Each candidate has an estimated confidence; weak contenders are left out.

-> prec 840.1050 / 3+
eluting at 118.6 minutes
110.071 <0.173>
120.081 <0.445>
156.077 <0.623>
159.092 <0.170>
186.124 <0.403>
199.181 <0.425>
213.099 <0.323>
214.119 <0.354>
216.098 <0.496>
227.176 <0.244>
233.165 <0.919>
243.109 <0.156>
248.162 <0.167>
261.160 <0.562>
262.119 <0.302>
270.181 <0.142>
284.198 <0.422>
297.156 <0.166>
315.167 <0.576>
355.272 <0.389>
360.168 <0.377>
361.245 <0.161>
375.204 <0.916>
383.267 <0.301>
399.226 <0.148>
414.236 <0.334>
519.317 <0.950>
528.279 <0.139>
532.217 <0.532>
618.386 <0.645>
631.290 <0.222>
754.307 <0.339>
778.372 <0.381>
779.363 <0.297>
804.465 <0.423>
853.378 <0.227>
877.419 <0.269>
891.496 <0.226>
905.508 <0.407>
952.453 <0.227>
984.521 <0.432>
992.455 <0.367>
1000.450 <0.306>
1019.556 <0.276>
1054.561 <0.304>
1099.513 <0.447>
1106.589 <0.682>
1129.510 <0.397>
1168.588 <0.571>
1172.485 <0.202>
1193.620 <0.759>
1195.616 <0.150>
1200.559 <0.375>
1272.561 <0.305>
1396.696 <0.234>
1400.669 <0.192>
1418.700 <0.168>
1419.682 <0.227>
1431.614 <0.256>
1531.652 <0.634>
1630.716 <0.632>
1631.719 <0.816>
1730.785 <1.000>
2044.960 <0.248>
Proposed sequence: LLGVLNMNEVNQSSNTWVGTLTK
Assignment confidence: 99%
Formula: C109H180N30O36S
Intensity explained: 29%
Measured neutral mass: 2517.293 Da
Order taken from the database: L5-E9, V10-Q12, G19-T20, T22-K23
Matched peaks: 159.09 W immonium | 199.18 a2 | 227.18 b2 | 248.16 y2 | 270.18 int LGV | 284.20 b3 | 355.27 a4 | 361.25 y3 | 383.27 b4 | 519.32 y5 | 618.39 y6 | 804.47 y7 | 905.51 y8 | 984.52 b9 | 1019.56 y9 | 1106.59 y10 | 1193.62 y11 | 1418.70 y13-NH3

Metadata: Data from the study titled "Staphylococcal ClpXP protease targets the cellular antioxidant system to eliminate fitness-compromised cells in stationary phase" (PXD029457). Sample organism: Staphylococcus aureus. The digesting enzyme was trypsin. Instrument: Orbitrap Fusion Lumos.